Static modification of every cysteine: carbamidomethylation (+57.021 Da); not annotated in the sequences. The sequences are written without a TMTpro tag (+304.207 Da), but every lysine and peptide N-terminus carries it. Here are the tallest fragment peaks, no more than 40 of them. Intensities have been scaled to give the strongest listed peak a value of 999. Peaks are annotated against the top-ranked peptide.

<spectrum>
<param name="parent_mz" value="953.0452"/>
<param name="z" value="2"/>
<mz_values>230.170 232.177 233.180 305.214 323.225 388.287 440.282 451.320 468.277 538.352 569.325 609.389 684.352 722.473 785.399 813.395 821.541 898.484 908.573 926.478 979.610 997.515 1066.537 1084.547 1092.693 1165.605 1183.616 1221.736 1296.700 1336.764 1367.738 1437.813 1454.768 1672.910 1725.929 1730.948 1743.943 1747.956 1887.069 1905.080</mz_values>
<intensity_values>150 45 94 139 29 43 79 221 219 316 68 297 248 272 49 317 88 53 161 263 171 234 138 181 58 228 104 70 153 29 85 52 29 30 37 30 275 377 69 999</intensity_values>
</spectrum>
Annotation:
451.32  y1
538.35  y2
609.39  y3
722.47  y4
821.54  y5
908.57  y6
979.61  y7
1092.69  y8
1221.74  y9
1336.76  y10
1437.81  y11
468.28  b1
569.33  b2
684.35  b3
813.40  b4
926.48  b5
997.52  b6
1084.55  b7
1183.62  b8
1296.70  b9
1367.74  b10
1454.77  b11
1066.54  b7-H2O
1165.61  b8-H2O
440.28  a1
785.40  a4
898.48  a5
1905.08  p
305.21  cleaved tag
Sequence: YTDEIASVLASK - 99%
Modifications: only the fixed ones; Elemental formula: C73[13C]14H143N15[15N]4O27; Error: +0.3 ppm; Share of listed intensity explained: 82%; Bond coverage: 11 of 11; Protein's organism: Python bivittatus; Measured neutral mass: 1904.076 Da

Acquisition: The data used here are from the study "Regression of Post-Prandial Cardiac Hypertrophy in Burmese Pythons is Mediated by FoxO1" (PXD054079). Sampled organism(s): Python bivittatus. Conditions of this sample: material: heart ventricle tissue; mixed: pooled feeding timepoints (TMT multiplex). Protein digestion was performed with trypsin. MS instrument: Q Exactive HF-X. Multiply charged fragments may be listed at their singly charged m/z, since the data were charge-deconvoluted.